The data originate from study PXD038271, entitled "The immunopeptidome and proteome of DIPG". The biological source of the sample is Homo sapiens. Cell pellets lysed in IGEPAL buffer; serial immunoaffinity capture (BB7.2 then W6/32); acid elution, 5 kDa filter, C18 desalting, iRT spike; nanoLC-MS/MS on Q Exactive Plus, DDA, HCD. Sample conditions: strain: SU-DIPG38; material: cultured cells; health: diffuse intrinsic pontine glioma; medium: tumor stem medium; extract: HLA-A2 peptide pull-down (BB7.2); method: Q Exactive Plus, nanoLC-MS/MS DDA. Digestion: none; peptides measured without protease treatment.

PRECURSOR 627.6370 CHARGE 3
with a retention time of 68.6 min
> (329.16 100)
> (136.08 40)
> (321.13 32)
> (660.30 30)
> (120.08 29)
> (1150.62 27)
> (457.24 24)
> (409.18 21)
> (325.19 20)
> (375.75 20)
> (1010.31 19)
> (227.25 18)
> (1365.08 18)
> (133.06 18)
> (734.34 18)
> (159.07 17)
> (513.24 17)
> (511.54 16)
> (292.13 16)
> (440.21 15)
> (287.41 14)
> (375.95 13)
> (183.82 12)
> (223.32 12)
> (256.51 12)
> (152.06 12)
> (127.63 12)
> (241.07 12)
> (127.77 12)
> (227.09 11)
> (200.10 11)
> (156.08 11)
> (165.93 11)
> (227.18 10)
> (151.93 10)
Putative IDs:
* AQQNAFYQVLNM(ox)PNLN, 0.90
PTMs: oxidation on M12
Mass error: +0.3 ppm
Intensity explained: 30%
Bonds covered: 5 of 15
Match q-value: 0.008
Protein: Immunoglobulin G-binding protein A (spa, P38507)
Protein's organism: Staphylococcus aureus
Measured neutral mass: 1879.889 Da
Residues whose order the peaks leave open: A1-Q2, Q3-A5, Y7-M12, P13-L15
Ions assigned:
> (329.16 100) [?]
> (136.08 40) [Imm-Y]
> (321.13 32) [?]
> (660.30 30) [b6]
> (120.08 29) [Imm-F]
> (1150.62 27) [?]
> (457.24 24) [y4]
> (409.18 21) [?]
> (325.19 20) [internal PNL]
> (375.75 20) [?]
> (1010.31 19) [?]
> (227.25 18) [?]
> (1365.08 18) [?]
> (133.06 18) [y1]
> (734.34 18) [?]
> (159.07 17) [?]
> (513.24 17) [b5]
> (511.54 16) [?]
> (292.13 16) [?]
> (440.21 15) [y4-17]
> (287.41 14) [?]
> (375.95 13) [?]
> (183.82 12) [?]
> (223.32 12) [?]
> (256.51 12) [?]
> (152.06 12) [?]
> (127.63 12) [?]
> (241.07 12) [?]
> (127.77 12) [?]
> (227.09 11) [?]
> (200.10 11) [b2]
> (156.08 11) [?]
> (165.93 11) [?]
> (227.18 10) [?]
> (151.93 10) [?]